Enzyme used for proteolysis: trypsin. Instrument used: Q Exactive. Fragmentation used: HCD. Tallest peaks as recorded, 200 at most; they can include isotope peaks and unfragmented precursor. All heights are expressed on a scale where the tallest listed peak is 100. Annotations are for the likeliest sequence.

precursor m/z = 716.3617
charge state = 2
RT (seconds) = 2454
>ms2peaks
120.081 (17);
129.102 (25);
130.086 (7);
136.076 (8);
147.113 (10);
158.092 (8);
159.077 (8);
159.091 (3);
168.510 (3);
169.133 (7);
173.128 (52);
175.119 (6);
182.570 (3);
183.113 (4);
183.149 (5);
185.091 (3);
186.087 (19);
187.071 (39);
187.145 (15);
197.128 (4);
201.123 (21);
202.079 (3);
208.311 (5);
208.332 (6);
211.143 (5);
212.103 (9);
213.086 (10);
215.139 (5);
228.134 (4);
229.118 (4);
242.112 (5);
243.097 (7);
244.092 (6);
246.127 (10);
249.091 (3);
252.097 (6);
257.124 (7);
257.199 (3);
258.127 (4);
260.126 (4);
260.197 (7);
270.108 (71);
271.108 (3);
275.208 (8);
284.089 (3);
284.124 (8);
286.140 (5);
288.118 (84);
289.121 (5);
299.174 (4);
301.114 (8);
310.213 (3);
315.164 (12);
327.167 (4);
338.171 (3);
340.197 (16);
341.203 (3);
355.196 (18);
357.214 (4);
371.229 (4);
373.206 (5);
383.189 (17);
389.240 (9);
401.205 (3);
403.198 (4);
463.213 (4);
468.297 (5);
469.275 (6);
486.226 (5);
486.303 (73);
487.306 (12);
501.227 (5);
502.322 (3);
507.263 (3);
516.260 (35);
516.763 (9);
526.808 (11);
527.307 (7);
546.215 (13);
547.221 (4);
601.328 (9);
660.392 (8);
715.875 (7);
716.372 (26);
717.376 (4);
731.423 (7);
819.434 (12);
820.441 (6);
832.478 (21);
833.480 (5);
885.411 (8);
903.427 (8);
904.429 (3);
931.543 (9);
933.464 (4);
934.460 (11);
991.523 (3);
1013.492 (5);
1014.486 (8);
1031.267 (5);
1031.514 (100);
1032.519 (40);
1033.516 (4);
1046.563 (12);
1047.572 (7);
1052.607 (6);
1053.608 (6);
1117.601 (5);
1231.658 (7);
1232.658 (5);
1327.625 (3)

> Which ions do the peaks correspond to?
- y(1) +K, 147.113
- y(2) +K, 275.208
- y(4) +PN, 486.303
- y(5) +D, 601.328
- y(7) +AF, 819.434
- y(8) +D, 934.460
- y(9) +P, 1031.514
- y(9) 2+, 516.260
- b(2) +GE, 187.071
- b(3) +T, 288.118
- b(4) +I, 401.205
- y(1)-H2O, 129.102
- y(1)-NH3, 130.086
- y(2)-H2O, 257.199
- y(4)-NH3, 469.275
- y(9)-NH3, 1014.486
- b(3)-H2O, 270.108
- b(4)-H2O, 383.189
- a(2), 159.077
- a(3), 260.126
- a(4), 373.206
- IP-CO internal, 183.149
- PD-CO internal, 185.091
- TI-CO internal, 187.145
- TI-H2O internal, 197.128
- IP internal, 211.143
- PN internal, 212.103
- PD internal, 213.086
- TI internal, 215.139
- PDA internal, 284.124
- PNK internal, 340.197
- PDAFD internal, 546.215
- imm(F), 120.081
- b(3)-H2O 13C, 271.108
- b(3) 13C, 289.121
- PNK internal 13C, 341.203
- y(4) 13C, 487.306
- y(9) 2+ 13C, 516.763
- PDAFD internal 13C, 547.221
- y(7) 13C, 820.441
- y(9) 13C, 1032.519
- y(9) 13C2, 1033.516

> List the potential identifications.
GETIPDAFDPNKK (99%)

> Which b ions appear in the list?
b2, b3 and b4.